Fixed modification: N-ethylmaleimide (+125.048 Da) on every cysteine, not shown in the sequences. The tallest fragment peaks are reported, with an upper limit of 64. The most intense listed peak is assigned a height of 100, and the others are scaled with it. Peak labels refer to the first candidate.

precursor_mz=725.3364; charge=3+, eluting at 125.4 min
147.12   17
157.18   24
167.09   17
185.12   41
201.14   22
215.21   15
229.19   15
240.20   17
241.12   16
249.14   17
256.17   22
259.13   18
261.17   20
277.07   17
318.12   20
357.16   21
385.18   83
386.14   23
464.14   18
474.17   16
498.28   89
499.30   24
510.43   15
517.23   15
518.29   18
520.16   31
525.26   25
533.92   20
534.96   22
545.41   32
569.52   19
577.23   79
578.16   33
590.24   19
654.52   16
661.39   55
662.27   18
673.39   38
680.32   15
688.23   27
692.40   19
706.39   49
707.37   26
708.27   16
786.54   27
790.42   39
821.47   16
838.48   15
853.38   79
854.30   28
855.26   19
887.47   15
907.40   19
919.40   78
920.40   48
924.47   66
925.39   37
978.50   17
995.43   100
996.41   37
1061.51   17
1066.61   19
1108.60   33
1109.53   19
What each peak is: 147.12: y1 +K | 261.17: y2 +N | 318.12: y3 +G | 520.16: y5 +SD | 577.23: y6 +G | 706.39: y7 +E | 853.38: y8 +F | 924.47: y9 +A | 1108.60: y11 +LA | 185.12: b2 +[Acetyl]-AA | 256.17: b3 +A | 385.18: b4 +E | 790.42: b7 +IYE | 919.40: b8 +E | 1066.61: b9 +F | 590.24: b10^2 +L | 907.40: y9-17 | 167.09: b2-18 | 157.18: a2 | 357.16: a4 | 498.28: b5 or y10^2 | 661.39: b12^2 or b6 | 995.43: y10 or y18^2 | 386.14: b4 isotope | 578.16: y6 isotope | 707.37: y7 isotope | 854.30: y8 isotope | 920.40: b8 isotope | 925.39: y9 isotope | 1109.53: y11 isotope
Likeliest peptide: [Acetyl]-AAAEIYEEFLAAFEGSDGNK
Certainty: probable
Mods: acetylation on the N-terminus | Elemental formula: C97H140N22O35 | Theoretical neutral mass: 2172.9851 Da | Error: +1.0 ppm | Intensity explained: 65% | Bond coverage: 15 of 19 | Stretches of unproven order: A1-A2, I5-E7, S16-D17

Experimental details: The study's record names Homo sapiens and Mus musculus. In situ TCA precipitation, lysis with NEM thiol blocking, acetone re-precipitation, in-gel trypsin digestion; C18 nanoLC 130-min gradient, Orbitrap Fusion Lumos with FAIMS (-40/-55/-70 V), DDA with HCD and ion-trap MS2. Sample details: extract: in-gel tryptic digest. Peptides were generated by digestion with trypsin. Instrument used: Orbitrap Fusion Lumos. Fragmentation used: HCD. Fragment tolerance: 0.5 m/z.